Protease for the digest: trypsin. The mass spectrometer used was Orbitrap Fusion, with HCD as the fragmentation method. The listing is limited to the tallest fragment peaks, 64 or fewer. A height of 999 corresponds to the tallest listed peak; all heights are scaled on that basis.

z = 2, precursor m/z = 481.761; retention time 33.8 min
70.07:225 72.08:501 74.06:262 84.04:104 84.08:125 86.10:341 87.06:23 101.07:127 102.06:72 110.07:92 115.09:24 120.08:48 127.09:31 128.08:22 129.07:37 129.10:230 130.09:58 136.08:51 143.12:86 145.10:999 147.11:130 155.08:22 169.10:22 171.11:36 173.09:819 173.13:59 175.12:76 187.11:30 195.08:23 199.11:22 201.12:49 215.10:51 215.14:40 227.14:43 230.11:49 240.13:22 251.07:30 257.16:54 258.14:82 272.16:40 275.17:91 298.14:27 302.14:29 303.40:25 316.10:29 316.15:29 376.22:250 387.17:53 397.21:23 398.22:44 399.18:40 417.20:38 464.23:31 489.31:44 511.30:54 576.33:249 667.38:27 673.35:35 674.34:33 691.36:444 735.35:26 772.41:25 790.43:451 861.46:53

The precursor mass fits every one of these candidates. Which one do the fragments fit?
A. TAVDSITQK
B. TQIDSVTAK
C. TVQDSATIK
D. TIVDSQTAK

TAVDSITQK, choice A.

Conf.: 0.99
Assigned peaks:
- immonium V, 72.08
- a1, 74.06
- immonium Q-17, 84.04
- immonium K-17, 84.08
- immonium L/I, 86.10
- immonium Q, 101.07
- y1-18, 129.10
- y1-17, 130.09
- internal-AV-28, 143.12
- a2, 145.10
- y1, 147.11
- b2-18, 155.08
- internal-AV, 171.11
- b2, 173.09
- internal-SI-28, 173.13
- internal-VD-28, 187.11
- internal-SI, 201.12
- internal-VD, 215.10
- internal-IT, 215.14
- internal-TQ, 230.11
- y2-18, 257.16
- y2-17, 258.14
- b3, 272.16
- y2, 275.17
- internal-DSI-18, 298.14
- internal-VDS, 302.14
- internal-DSI, 316.15
- y3, 376.22
- internal-DSIT, 417.20
- y4, 489.31
- y5, 576.33
- y6-18, 673.35
- y6-17, 674.34
- y6, 691.36
- y7-18, 772.41
- y7, 790.43
- y8, 861.46